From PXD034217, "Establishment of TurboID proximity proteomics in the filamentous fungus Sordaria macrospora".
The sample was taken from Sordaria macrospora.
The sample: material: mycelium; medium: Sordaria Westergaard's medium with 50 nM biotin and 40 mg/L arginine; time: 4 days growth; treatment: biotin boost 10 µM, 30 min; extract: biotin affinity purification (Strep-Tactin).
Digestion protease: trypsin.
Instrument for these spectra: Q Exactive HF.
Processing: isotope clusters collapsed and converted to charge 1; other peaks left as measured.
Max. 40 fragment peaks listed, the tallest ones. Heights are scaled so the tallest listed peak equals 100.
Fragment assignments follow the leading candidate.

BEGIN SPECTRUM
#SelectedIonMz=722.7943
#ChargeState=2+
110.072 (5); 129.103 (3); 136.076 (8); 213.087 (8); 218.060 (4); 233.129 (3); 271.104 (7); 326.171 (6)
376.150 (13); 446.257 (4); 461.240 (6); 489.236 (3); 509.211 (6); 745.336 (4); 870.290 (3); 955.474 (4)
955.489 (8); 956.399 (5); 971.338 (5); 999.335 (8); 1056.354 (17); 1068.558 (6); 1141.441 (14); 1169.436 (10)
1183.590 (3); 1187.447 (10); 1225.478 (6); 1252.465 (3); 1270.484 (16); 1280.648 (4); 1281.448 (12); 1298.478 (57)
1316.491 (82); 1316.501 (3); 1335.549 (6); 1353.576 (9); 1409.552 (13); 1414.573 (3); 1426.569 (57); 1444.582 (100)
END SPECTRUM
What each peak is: -
Interpretation: not identified
Precursor neutral mass: 1443.574 Da